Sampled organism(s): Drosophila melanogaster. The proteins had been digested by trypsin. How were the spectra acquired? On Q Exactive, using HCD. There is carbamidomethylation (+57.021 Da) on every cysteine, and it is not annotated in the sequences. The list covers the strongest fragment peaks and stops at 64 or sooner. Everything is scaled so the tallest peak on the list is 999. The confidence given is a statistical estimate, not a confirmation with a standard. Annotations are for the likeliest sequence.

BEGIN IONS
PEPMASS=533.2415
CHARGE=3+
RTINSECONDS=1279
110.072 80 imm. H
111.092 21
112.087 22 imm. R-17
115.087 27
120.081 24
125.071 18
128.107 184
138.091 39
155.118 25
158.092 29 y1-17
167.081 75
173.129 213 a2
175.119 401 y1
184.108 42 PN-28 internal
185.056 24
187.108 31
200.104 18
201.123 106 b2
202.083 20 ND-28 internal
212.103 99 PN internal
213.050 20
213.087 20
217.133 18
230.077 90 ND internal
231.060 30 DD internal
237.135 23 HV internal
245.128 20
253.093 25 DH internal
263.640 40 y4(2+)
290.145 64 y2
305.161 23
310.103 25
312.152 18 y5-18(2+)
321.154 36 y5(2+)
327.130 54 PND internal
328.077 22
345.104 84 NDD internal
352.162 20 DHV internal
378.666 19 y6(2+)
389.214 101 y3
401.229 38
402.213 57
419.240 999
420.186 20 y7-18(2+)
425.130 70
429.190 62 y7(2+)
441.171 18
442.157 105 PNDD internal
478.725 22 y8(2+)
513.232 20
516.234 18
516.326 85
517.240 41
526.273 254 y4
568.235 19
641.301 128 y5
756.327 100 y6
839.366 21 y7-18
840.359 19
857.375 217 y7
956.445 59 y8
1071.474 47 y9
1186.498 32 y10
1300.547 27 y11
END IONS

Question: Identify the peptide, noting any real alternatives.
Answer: VTPNDDVTDDHVDR
Match confidence: high

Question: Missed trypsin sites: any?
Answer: Missed cleavages: none.

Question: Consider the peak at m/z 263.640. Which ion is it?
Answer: m/z 263.640 is y4(2+): the last 4 residues (HVDR), charge 2+.

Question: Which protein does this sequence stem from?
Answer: Eye-specific diacylglycerol kinase (rdgA, Q09103), residues 942 to 955.

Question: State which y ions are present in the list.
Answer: y1, y2, y3, y4, y5, y6, y7, y8, y9, y10 and y11.